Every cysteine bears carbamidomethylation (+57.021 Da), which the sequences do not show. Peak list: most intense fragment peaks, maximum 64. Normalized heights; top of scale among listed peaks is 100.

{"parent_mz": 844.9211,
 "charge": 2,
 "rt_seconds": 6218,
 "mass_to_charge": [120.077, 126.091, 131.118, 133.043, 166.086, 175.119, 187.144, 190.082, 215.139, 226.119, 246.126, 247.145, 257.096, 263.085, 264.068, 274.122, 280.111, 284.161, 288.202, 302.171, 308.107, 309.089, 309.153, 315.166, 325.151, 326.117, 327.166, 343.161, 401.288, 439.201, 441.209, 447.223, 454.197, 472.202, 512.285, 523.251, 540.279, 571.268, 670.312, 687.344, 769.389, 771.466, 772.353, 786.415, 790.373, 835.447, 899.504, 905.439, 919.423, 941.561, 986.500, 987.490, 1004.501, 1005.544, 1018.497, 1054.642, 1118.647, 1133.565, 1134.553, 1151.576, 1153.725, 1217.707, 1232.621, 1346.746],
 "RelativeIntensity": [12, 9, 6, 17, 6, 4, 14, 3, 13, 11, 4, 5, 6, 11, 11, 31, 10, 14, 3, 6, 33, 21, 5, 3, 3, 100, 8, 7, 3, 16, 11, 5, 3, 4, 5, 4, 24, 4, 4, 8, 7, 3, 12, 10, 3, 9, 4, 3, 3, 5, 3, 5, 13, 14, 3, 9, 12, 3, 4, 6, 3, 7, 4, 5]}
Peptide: TLSYPQTNVFVICF - almost certain
PTMs: only the fixed ones | Calculated mass: 1687.8280 Da | Error: -0.2 ppm | Backbone bonds with an ion: 8 of 13 | From protein: Rho-related GTP-binding protein RhoG (RHOG, P84095) | Measured neutral mass: 1687.828 Da
Explained peaks: 133.043 C(cam) immonium | 166.086 y1 | 187.144 a2 | 215.139 b2 | 284.161 b3-H2O | 302.171 b3 | 308.107 y2-H2O | 309.153 internal PQT-H2O | 315.166 internal TNV | 326.117 y2 | 327.166 internal PQT | 439.201 y3 | 441.209 internal PQTN | 447.223 b4-H2O | 540.279 internal PQTNV | 687.344 internal PQTNVF | 905.439 b8 | 986.500 b9-H2O | 1004.501 b9 | 1133.565 b10-H2O | 1134.553 b10-NH3 | 1151.576 b10 | 1232.621 b11-H2O

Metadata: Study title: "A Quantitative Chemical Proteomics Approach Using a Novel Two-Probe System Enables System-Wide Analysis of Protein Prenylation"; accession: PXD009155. Species listed for the study: Homo sapiens and Mus musculus. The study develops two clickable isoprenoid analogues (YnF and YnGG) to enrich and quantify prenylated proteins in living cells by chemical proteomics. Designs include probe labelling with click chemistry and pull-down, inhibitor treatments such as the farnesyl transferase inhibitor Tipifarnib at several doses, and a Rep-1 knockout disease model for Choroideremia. Peptides were generated by digestion with trypsin. Mass spectrometer: Q Exactive.